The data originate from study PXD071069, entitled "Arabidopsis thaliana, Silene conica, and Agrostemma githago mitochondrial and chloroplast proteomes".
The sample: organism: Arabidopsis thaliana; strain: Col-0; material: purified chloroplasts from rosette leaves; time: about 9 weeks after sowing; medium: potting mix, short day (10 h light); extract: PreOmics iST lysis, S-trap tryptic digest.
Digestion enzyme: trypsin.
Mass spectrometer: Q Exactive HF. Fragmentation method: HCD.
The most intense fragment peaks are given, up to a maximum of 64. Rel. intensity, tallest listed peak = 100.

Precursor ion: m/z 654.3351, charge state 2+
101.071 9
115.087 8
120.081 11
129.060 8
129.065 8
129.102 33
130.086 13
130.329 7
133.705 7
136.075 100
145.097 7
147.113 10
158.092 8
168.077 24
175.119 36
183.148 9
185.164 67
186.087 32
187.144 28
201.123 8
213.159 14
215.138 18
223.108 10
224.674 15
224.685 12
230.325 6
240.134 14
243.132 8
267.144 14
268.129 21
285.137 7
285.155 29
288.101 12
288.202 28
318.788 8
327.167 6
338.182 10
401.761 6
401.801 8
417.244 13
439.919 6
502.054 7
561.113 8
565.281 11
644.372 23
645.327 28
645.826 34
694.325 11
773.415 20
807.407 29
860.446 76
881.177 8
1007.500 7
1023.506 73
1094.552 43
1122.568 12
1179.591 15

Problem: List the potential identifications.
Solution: QGVYSENLEIR [near certain]

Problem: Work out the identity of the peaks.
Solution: 136.075: imm(Y), 860.446: y7, 1023.506: y8, 175.119: y1, 645.826: parent-NH3++, 186.087: b2, 285.155: b3, 645.327: parent-H2O++, 288.202: y2, 168.077: b2-H2O, 644.372: y5, 268.129: b3-NH3, 773.415: y6, 215.138: int. LE-CO, 1179.591: y10, 267.144: b3-H2O, 417.244: y3, 1122.568: y9, 101.071: a1, 158.092: a2, 243.132: int. LE
Probably co-isolated: LVSSIIETSTEK (2+, m/z 653.86): 147.113: y1, 213.159: b2, 565.281: y5, 694.325: y6, 807.407: y7, 1094.552: y10